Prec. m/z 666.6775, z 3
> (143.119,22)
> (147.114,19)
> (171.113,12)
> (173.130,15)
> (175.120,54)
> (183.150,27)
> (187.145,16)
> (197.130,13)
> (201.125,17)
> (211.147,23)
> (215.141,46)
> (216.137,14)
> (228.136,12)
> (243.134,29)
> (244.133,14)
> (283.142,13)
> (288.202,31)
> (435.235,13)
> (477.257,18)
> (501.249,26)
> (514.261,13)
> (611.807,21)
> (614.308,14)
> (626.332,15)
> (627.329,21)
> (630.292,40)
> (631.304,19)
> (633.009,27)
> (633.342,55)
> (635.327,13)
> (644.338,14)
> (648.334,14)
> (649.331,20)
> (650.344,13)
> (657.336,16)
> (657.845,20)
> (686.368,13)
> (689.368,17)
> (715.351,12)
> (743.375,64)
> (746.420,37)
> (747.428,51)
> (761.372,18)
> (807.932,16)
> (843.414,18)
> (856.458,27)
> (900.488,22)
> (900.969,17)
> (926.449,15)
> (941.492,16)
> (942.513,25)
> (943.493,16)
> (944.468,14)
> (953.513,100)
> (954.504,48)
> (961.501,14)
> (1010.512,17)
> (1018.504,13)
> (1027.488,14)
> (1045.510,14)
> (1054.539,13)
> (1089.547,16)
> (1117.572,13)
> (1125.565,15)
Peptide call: LQ[+0.9840]AYHTQTTPLIEYYR
Estimated probability: 0.98
Modified residues: deamidation on Q2
Calculated monoisotopic mass: 1996.9894 Da
Mass error: +10.6 ppm
Explained intensity: 37%
Bonds covered: 9 of 15
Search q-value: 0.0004
Protein match: Adenylate kinase 2, mitochondrial (AK2, P54819)
Species: Homo sapiens
Residues the ladder does not order: L1-Q2, A3-T6
Fragment matches: 175.120 is y1 | 501.249 is y3 | 630.292 is y4 | 743.375 is y5 | 856.458 is y6 | 953.513 is y7 | 477.257 is y7++ | 243.134 is b2 | 715.351 is b6 | 843.414 is b7 | 1045.510 is b9 | 633.342 is y10-H2O++ | 926.449 is b8-H2O | 1027.488 is b9-H2O | 215.141 is a2

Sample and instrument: The origin of the sample is Homo sapiens. Conditions of this sample: material: kidney biopsy, formalin-fixed paraffin-embedded; clinical group: focal segmental glomerulosclerosis (children). Digestion: trypsin. The fragmentation method was HCD, and the measurements were made on Q Exactive HF.